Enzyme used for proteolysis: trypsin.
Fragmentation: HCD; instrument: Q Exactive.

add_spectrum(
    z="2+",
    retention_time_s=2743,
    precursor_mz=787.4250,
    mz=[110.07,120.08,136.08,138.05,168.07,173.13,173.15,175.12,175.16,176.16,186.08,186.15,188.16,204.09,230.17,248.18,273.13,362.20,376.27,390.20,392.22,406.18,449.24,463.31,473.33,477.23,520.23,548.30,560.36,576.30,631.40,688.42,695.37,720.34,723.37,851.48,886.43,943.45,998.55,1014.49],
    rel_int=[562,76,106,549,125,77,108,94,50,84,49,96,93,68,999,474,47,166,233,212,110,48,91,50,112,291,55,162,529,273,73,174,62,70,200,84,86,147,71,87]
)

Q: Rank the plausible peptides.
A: {"(tmt)-C(cam)SVFYGAPSK(tmt)": "99%"}

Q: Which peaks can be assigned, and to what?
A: imm(F) at 120.08; imm(Y) at 136.08; tag ion at 230.17; a(1) at 362.20; y(1) at 376.27; b(1) at 390.20; a(2) at 449.24; y(2) at 463.31; b(2) at 477.23; a(3) at 548.30; y(3) at 560.36; b(3) at 576.30; y(4) at 631.40; y(5) at 688.42; a(4) at 695.37; b(4) at 723.37; y(6) at 851.48; b(5) at 886.43; b(6) at 943.45; y(7) at 998.55; b(7) at 1014.49

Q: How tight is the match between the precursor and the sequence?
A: -1.4 ppm, based on a calculated m/z of 787.4261.

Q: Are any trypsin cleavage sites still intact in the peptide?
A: Zero.

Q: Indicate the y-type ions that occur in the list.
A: y1, y2, y3, y4, y5, y6 and y7.

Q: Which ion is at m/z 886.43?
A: Assignment for m/z 886.43: b(5), i.e. the first 5 residues (CSVFY), charge 1+.